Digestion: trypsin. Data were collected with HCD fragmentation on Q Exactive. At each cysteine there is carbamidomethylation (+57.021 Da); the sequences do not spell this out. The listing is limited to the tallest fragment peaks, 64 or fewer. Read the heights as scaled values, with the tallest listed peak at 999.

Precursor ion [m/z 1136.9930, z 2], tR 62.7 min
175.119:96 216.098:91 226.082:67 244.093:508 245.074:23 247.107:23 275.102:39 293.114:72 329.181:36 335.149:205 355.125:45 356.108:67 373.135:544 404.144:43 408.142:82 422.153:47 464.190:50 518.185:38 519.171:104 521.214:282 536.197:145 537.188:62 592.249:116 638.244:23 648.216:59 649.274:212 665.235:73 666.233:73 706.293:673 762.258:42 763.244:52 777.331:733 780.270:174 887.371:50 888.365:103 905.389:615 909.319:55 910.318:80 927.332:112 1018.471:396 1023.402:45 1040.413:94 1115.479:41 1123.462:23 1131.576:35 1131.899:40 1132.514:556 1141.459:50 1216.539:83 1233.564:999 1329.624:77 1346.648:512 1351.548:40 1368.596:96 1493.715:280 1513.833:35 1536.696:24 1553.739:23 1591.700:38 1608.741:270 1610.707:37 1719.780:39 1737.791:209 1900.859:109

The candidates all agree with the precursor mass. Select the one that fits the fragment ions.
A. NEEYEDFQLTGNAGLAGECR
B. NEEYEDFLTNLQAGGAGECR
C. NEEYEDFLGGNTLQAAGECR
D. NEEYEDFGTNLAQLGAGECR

Candidate B, NEEYEDFLTNLQAGGAGECR.

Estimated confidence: firm, 99%
Peak annotations: 1233.564 y12; 777.331 y8; 706.293 y7; 905.389 y9; 1132.514 y11; 373.135 b3; 1346.648 y13; 244.093 b2; 1018.471 y10; 521.214 y4; 1493.715 y14; 1608.741 y15; 649.274 y6; 1737.791 y16; 335.149 y2; 780.270 b6; 536.197 b4; 592.249 y5; 927.332 b7; 1900.859 y17; 519.171 b4-NH3; 888.365 y9-NH3; 175.119 y1; 1368.596 b11; 1040.413 b8; 216.098 a2; 1216.539 y12-NH3; 408.142 internal YED; 910.318 b7-NH3; 1329.624 y13-NH3; 665.235 b5; 293.114 internal EY; 226.082 b2-H2O; 356.108 b3-NH3; 648.216 b5-NH3; 909.319 b7-H2O; 763.244 b6-NH3; 887.371 y9-H2O; 1141.459 b9; 464.190 y3; 422.153 internal EEY; 355.125 b3-H2O; 1023.402 b8-NH3; 404.144 internal EEY-H2O; 762.258 b6-H2O; 1115.479 y11-NH3; 275.102 internal EY-H2O; 1719.780 y16-H2O; 518.185 b4-H2O; 329.181 internal LTN; 245.074 internal ED; 1123.462 b9-H2O